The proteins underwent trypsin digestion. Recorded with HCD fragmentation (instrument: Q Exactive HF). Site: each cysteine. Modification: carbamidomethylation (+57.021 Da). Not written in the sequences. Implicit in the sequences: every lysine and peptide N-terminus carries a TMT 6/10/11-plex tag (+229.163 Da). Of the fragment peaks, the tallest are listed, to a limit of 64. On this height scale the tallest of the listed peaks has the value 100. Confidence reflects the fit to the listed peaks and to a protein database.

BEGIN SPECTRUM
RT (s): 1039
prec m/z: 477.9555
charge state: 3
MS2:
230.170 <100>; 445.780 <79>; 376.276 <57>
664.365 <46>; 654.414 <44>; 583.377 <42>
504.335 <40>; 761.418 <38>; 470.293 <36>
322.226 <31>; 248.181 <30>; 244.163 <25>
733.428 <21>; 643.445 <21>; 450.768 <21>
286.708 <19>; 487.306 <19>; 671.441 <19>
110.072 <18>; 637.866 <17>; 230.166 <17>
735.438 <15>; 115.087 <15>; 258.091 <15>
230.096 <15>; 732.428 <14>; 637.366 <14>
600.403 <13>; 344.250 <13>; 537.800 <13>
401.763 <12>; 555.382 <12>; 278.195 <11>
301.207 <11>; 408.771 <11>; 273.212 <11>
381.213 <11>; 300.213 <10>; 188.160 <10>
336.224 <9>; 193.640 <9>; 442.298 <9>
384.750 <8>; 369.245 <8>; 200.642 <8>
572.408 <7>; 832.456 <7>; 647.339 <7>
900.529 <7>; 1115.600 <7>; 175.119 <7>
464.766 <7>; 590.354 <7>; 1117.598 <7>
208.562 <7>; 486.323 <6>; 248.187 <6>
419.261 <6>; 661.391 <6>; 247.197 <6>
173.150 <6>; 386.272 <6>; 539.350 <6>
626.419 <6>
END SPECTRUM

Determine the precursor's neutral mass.
In daltons, 1430.845, from (m/z − 1.00728) × 3.

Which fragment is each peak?
193.64 [b1^2+]; 230.17 [whole tag]; 244.16 [b2^2+]; 336.22 [b4^2+]; 376.28 [y1]; 381.21 [y4^2+]; 384.75 [b5^2+]; 386.27 [b1]; 464.77 [b6^2+]; 470.29 [b2-NH3]; 486.32 [y2-H2O]; 487.31 [y2-NH3]; 504.34 [y2]; 572.41 [a3]; 583.38 [b3-NH3]; 600.40 [b3]; 643.45 [a4]; 647.34 [y3-NH3]; 654.41 [b4-NH3]; 664.37 [y3]; 671.44 [b4]; 761.42 [y4]; 832.46 [y5]

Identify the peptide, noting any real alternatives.
#1 RTIAPCQK (0.99)

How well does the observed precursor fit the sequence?
Computed m/z 477.9551, giving +0.9 ppm error.

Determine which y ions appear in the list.
y1, y2, y3, y4 and y5.

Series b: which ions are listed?
b1, b2, b3, b4, b5 and b6.

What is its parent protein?
Stress-70 protein, mitochondrial (HSPA9, P38646), residues 361 to 368.